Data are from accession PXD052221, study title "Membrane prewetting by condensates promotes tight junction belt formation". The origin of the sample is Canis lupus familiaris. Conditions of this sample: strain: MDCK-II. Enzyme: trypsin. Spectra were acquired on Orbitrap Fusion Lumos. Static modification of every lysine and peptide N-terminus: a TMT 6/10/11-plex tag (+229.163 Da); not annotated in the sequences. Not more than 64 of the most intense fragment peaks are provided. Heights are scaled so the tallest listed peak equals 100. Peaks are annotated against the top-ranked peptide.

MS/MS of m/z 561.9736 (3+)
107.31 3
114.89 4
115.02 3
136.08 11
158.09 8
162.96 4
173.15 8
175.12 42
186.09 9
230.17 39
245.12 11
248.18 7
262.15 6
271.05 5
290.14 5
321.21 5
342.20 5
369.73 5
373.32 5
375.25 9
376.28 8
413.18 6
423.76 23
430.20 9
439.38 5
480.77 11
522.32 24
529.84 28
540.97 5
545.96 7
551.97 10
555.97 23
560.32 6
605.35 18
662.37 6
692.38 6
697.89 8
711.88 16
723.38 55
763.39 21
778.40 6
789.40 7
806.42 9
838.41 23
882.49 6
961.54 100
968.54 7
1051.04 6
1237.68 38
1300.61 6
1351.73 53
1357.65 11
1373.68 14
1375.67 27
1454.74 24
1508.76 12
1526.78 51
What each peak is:
y1 +R: 175.12
y2 +S: 262.15
y5 +INA: 560.32
y6 +Y: 723.38
y7 +D: 838.41
b4^2: 423.76
b5 +D: 961.54
b7 +YI: 1237.68
b8 +N: 1351.73
b9^2 +A: 711.88
y1-NH3: 158.09
y2-NH3: 245.12
y4-NH3: 430.20
precursor-H2O^3: 555.97
NA internal: 186.09
imm Y: 136.08
whole tag: 230.17
Proposed peptides:
* SGKDDYINASR: 99%
Chemical formula: C66[13C]8H120N18[15N]2O24 | Calculated mass: 1682.8993 Da | Precursor mass error: -0.2 ppm | Matched intensity: 53% | Protein: Tyrosine-protein phosphatase non-receptor type 23 (PTPN23, A0A8C0SPS3) | Position in protein: 1248-1258 | Species: Canis lupus | Residues the ladder does not order: S1-D4